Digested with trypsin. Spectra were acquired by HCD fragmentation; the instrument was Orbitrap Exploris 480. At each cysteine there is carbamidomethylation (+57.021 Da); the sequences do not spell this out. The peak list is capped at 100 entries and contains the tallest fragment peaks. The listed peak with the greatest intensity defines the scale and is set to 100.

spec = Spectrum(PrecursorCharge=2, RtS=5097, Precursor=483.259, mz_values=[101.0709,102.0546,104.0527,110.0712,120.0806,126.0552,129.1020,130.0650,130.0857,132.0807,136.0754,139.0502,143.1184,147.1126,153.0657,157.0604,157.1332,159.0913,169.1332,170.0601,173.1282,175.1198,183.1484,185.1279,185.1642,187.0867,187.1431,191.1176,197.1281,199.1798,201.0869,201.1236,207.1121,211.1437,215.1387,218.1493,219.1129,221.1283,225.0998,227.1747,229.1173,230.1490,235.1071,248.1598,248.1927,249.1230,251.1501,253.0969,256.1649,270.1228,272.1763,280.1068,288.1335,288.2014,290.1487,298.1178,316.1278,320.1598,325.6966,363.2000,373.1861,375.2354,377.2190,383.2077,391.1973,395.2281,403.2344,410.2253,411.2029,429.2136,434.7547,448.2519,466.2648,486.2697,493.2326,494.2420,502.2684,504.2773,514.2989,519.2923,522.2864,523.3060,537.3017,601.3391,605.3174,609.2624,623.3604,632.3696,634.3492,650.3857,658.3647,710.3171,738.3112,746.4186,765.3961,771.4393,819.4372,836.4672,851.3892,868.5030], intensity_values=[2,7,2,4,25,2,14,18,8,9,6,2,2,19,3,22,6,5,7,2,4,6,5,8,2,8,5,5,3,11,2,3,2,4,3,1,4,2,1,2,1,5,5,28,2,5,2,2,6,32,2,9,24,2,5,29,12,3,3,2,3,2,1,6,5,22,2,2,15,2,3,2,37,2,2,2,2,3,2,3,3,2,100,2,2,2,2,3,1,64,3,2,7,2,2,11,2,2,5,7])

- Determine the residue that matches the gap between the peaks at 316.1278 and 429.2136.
  The spacing comes out at 113.0858. That corresponds to leucine or isoleucine (L/I), residue mass 113.0841.

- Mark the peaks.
  a1	102.0546
F immonium	120.0806
y1-H2O	129.1020
y1-NH3	130.0857
y1	147.1126
int. IA-CO	157.1332
W immonium	159.0913
int. IA	185.1279
int. AF-CO	191.1176
int. AF	219.1129
int. FT-CO	221.1283
y2-H2O	230.1490
y2	248.1598
int. FT	249.1230
int. IAA	256.1649
a2	288.1335
int. AAF	290.1487
b2-H2O	298.1178
b2	316.1278
int. AFT	320.1598
y6²⁺	325.6966
y3-H2O	377.2190
int. AAFT	391.1973
y3	395.2281
int. IAAF	403.2344
y7-NH3²⁺	410.2253
b3-H2O	411.2029
b3	429.2136
y4-H2O	448.2519
y4	466.2648
y5-H2O	519.2923
y5	537.3017
y6-H2O	632.3696
y6	650.3857
y7-NH3	819.4372
y7	836.4672

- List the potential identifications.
  EWIAAFTK, 0.99

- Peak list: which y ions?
  y1, y2, y3, y4, y5, y6 and y7.

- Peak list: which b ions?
  b2 and b3.

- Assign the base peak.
  The identity of the m/z 537.3017 peak is y5: the last 5 residues (AAFTK), charge 1+.

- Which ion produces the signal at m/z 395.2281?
  Identity of m/z 395.2281: y3 - the last 3 residues (FTK), charge 1+.